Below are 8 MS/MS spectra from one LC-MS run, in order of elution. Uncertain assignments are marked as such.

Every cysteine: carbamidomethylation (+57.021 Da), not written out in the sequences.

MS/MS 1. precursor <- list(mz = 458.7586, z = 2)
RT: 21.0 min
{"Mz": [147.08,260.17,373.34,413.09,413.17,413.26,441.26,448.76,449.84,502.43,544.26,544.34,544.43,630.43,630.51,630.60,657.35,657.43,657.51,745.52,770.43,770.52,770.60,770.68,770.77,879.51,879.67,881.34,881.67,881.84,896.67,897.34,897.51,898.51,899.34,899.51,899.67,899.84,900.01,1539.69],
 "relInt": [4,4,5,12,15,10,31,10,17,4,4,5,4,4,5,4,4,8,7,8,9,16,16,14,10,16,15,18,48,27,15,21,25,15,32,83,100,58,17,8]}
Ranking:
1. NGDKEILK - 90%
Backbone bonds with an ion: 6 of 7; Protein: Uncharacterized protein (TS59_1040, A0AAE2JTM9)
Assignments: 449.84 = prec-H2O(2+), 770.60 = b7, 745.52 = y6, 657.43 = b6, 630.51 = y5, 544.34 = b5, 260.17 = y2, 147.08 = y1, 502.43 = y4

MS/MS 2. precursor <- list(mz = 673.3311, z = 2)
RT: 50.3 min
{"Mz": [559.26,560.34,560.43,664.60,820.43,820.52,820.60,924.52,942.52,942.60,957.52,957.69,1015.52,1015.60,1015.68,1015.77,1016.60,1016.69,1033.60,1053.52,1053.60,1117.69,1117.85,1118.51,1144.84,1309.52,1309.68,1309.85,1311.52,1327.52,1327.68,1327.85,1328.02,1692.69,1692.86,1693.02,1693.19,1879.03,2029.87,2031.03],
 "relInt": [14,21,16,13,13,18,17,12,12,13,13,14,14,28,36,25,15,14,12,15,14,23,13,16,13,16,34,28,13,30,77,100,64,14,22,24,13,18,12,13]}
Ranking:
1. EVCHFLGVEQK - 80%
Assignments: 1117.69 = y9, 560.34 = y5, 820.52 = y7, 1053.52 = b9-H2O, 559.26 = y9(2+), 957.69 = y8, 942.60 = b8, 664.60 = prec-H2O(2+), 924.52 = b8-H2O

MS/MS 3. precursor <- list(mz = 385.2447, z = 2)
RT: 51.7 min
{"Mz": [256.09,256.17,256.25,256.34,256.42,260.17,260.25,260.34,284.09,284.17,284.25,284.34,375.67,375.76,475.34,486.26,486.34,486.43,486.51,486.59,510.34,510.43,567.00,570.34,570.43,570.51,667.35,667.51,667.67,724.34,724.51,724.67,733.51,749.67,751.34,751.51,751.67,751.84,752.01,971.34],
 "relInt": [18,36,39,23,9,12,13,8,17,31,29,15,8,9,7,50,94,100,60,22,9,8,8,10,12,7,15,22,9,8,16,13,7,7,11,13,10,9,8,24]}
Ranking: no reliable match

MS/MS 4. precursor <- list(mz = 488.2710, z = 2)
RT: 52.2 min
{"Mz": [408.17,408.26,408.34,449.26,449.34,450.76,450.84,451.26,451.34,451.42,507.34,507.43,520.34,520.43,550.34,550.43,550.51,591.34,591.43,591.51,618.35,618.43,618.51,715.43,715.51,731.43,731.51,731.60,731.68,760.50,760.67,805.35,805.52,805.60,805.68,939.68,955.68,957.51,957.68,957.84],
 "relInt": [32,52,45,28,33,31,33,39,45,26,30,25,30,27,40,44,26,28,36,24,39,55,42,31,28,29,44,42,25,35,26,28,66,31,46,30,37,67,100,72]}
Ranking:
1. GITLAAGMGGK - 50%
Assignments: 805.52 = y9, 591.43 = y7, 449.34 = y5, 715.43 = b8, 520.34 = y6

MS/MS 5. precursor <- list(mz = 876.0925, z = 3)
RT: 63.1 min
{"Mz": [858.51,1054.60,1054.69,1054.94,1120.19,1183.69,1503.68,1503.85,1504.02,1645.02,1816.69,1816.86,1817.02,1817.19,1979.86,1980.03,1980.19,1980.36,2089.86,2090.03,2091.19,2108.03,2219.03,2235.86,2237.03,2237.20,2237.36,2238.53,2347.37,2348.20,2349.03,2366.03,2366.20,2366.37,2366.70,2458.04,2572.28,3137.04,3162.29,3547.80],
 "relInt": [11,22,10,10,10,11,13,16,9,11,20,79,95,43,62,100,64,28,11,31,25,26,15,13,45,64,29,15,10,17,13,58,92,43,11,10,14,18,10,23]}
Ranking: no peptide assigned

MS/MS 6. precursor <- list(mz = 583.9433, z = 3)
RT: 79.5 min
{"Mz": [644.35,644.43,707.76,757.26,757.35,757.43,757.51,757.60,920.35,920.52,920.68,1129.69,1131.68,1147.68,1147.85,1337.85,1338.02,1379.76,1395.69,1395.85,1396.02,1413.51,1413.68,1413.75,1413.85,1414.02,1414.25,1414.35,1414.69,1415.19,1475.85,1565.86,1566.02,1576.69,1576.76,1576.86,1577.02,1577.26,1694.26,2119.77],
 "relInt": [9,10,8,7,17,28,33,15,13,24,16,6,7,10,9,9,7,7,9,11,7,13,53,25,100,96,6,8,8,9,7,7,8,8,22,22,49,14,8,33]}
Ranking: none found

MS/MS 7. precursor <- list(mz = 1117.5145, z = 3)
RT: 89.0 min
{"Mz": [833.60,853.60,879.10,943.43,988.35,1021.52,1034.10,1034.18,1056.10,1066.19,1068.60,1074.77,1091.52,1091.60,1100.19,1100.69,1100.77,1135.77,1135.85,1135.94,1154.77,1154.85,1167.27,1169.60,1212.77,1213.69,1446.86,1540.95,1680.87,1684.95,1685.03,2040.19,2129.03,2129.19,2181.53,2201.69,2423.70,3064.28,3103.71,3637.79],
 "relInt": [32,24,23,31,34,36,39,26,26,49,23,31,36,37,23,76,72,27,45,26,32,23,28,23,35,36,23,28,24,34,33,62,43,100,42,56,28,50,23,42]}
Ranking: none found

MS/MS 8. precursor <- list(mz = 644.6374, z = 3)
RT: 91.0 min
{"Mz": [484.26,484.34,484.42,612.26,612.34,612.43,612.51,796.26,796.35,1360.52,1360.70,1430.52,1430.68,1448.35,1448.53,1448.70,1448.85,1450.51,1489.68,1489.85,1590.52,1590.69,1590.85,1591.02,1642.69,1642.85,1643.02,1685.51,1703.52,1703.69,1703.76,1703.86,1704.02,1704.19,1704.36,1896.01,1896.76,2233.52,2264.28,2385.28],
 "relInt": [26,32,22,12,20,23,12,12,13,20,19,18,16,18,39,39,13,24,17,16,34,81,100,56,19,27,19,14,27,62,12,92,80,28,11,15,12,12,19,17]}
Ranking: unknown

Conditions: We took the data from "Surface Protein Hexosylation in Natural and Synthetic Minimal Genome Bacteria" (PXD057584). Species in the dataset: Mycoplasmoides genitalium G37 and Mycoplasma mycoides subsp. capri str. GM12. Stationary-phase cells grown in SP4 with maltose, PBS-washed, osmotically lysed, membranes pelleted at 36,000 x g; Rapigest, reduction/alkylation, trypsin/Lys-C digest, C18 cleanup; nanoLC C18 on Orbitrap Velos Pro, top-18 CID DDA. Conditions of this sample: strain: JCVI-Syn3A; material: membrane-enriched cell fraction; genotype: synthetic minimal genome; medium: SP4 medium with 3 mg/mL maltose; time: stationary phase; extract: trypsin/Lys-C digest, C18 cleanup. Protease: trypsin. MS used: LTQ Orbitrap Velos Pro. Low-resolution MS/MS; allow 0.5 m/z on fragment masses.